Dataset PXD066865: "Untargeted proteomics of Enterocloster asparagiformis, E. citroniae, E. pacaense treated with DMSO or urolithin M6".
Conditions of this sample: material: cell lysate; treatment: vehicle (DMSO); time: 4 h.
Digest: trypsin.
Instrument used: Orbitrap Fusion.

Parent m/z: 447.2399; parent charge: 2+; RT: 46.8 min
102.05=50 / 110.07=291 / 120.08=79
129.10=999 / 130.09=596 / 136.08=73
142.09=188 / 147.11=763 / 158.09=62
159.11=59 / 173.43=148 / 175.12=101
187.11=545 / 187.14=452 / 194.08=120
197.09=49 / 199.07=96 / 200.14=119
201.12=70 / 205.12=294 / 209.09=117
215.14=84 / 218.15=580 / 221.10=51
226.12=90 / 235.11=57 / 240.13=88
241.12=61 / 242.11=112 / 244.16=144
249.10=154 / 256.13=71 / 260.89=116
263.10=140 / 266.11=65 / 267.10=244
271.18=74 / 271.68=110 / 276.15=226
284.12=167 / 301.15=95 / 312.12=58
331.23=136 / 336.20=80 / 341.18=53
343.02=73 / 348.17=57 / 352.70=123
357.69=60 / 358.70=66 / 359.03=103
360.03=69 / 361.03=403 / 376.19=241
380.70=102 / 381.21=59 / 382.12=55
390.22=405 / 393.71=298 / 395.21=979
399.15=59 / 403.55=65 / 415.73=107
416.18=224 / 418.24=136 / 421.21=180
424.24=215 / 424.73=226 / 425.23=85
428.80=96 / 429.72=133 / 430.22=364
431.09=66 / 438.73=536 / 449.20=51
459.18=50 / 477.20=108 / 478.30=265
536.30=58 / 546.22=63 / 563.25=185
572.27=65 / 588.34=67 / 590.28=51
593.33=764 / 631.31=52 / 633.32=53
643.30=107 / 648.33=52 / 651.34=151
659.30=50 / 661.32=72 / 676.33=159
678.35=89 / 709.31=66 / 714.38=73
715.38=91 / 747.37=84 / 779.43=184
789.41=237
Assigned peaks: y1 +K 147.11, y2 +A 218.15, y3 +L 331.23, y4 +F 478.30, y5 +D 593.33, y6 +K[Carboxymethyl] 779.43, y6^2+ 390.22, b2 +NK[Carboxymethyl] 301.15, b3 +D 416.18, b4 +F 563.25, b5 +L 676.33, b6 +A 747.37, y1-18 129.10, y1-17 130.09, y2-18 200.14, y2-17 201.12, b2-17 284.12, b3-17 399.15, b4-17 546.22, b5-17 659.30, a5 648.33, p-17^2+ 438.73, int DFL 376.19, int K[Carboxymethyl]DF 449.20, imm(F) 120.08
Peptide call: NK[Carboxymethyl]DFLAK
Confidence: moderate, 75%